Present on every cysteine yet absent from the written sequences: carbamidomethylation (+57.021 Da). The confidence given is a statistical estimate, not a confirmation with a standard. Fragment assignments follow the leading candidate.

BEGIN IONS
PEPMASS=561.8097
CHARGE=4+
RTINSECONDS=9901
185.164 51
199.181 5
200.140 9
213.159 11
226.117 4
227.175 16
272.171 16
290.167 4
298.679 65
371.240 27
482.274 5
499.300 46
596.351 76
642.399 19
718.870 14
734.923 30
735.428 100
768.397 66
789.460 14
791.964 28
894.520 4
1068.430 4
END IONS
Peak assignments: 272.17 [y_2]; 371.24 [y_3]; 499.30 [y_4]; 596.35 [y_5]; 298.68 [y_5 2+]; 227.18 [b_2]; 768.40 [b_14 2+]; 482.27 [y_4-NH3]; 290.17 [y_5-NH3 2+]; 199.18 [a_2]; 226.12 [internal PQ]
Leading candidate: LLLKVENVMHAGDDLPQVPR (high)
Modified residues: none
Formula: C99H166N28O29S
Calculated monoisotopic mass: 2243.2096 Da
Precursor mass error: +0.0 ppm
Matched intensity: 54%
Cleavages seen: 6 of 19
Protein: Arabinose 5-phosphate isomerase (kdsD, Q88P95)
Protein positions: 197-216
Taxon: Pseudomonas putida

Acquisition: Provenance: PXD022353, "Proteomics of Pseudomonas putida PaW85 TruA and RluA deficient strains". Source species: Pseudomonas putida KT2440. The sample: strain: PaW85 (KT2440 isogenic); material: whole cells; genotype: truA deletion; medium: M9 glucose + casamino acids; time: mid-log phase. The digest was prepared with trypsin. Measurements were performed with LTQ Orbitrap XL as the instrument.